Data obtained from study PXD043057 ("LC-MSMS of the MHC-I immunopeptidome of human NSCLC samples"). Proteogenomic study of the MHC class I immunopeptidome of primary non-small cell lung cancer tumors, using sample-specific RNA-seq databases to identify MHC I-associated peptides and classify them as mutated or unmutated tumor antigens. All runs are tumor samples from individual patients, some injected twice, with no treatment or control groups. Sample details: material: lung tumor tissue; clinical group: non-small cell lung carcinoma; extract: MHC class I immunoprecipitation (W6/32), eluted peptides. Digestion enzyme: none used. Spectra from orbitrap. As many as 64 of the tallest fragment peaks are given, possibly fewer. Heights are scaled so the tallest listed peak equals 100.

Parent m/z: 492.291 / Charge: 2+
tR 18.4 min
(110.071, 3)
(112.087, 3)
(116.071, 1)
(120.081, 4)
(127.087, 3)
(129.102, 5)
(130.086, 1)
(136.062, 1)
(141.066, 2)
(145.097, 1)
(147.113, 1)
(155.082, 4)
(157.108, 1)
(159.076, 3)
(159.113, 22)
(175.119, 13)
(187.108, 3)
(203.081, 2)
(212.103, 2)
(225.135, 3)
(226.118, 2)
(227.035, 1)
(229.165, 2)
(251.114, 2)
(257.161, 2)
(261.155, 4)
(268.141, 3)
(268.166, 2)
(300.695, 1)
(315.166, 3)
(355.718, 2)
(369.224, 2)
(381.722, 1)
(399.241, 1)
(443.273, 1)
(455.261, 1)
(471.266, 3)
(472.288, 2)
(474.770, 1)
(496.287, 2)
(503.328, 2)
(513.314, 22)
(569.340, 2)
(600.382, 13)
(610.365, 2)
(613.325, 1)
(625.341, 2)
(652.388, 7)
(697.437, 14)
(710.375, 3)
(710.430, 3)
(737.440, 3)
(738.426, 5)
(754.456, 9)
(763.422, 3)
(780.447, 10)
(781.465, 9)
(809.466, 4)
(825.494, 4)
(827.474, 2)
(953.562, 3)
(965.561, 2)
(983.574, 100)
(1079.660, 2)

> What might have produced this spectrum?
SVQRPGLAR
Estimated confidence: 99%

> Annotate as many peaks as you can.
{"112.087": "immonium R-17", "157.108": "y1-18", "159.113": "a2", "175.119": "y1", "187.108": "b2", "257.161": "y5^2+", "268.166": "internal-PGL", "315.166": "b3", "399.241": "y7^2+", "443.273": "a4", "471.266": "b4", "496.287": "y5-17", "513.314": "y5", "625.341": "b6", "652.388": "y6-17", "710.430": "a7", "738.426": "b7", "780.447": "y7-17", "781.465": "a8", "809.466": "b8", "983.574": "parent"}